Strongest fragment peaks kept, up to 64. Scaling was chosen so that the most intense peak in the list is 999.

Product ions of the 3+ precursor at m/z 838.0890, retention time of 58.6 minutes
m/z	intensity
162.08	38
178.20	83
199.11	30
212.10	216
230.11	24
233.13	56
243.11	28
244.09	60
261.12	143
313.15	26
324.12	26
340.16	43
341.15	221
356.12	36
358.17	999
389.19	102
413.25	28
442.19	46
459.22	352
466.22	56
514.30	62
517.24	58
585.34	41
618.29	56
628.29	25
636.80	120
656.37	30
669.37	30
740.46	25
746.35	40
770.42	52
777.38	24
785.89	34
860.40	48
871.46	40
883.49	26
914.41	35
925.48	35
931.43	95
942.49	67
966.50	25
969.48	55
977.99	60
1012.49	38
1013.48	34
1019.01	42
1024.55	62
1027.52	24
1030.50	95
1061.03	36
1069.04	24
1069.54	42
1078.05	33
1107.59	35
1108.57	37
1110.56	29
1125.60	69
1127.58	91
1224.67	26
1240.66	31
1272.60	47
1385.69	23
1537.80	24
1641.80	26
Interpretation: M[Oxidation]LQQTQNAVGNALNAAKNAVTPNQ [0.99]
Modifications: oxidation on M1; Molecular formula: C103H174N34O37S; Calculated mass: 2511.2500 Da; Mass error: -1.9 ppm; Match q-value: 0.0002; Protein: Uncharacterized protein (LOC112290713, A9S6V7); Organism: Physcomitrium patens
Fragment ions:
162.08	38	?
178.20	83	?
199.11	30	TP internal
212.10	216	PN internal
230.11	24	QT internal
233.13	56	a2
243.11	28	y2-H2O
244.09	60	y2-NH3
261.12	143	y2
313.15	26	TPN internal
324.12	26	?
340.16	43	y3-H2O
341.15	221	y3-NH3
356.12	36	?
358.17	999	y3
389.19	102	b3
413.25	28	KNAV internal
442.19	46	y4-NH3
459.22	352	y4
466.22	56	?
514.30	62	?
517.24	58	b4
585.34	41	?
618.29	56	b5
628.29	25	?
636.80	120	?
656.37	30	?
669.37	30	?
740.46	25	?
746.35	40	b6
770.42	52	?
777.38	24	?
785.89	34	?
860.40	48	b7
871.46	40	y8
883.49	26	?
914.41	35	b8-NH3
925.48	35	?
931.43	95	b8
942.49	67	?
966.50	25	b9-CH4SO
969.48	55	b19-NH3²⁺
977.99	60	b19²⁺
1012.49	38	b9-H2O
1013.48	34	b9-NH3
1019.01	42	b20-NH3²⁺
1024.55	62	?
1027.52	24	b20²⁺
1030.50	95	b9
1061.03	36	?
1069.04	24	b21-H2O²⁺
1069.54	42	b21-NH3²⁺
1078.05	33	b21²⁺
1107.59	35	?
1108.57	37	?
1110.56	29	y11-NH3
1125.60	69	?
1127.58	91	y11
1224.67	26	?
1240.66	31	y12
1272.60	47	b12
1385.69	23	b13
1537.80	24	?
1641.80	26	b16

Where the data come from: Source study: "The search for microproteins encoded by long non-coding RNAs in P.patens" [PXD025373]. This one is from Physcomitrium patens. The sample: material: gametophore; extract: endogenous peptides. The peptides were measured without protease digestion. The fragmentation method was HCD, and the measurements were made on Q Exactive HF.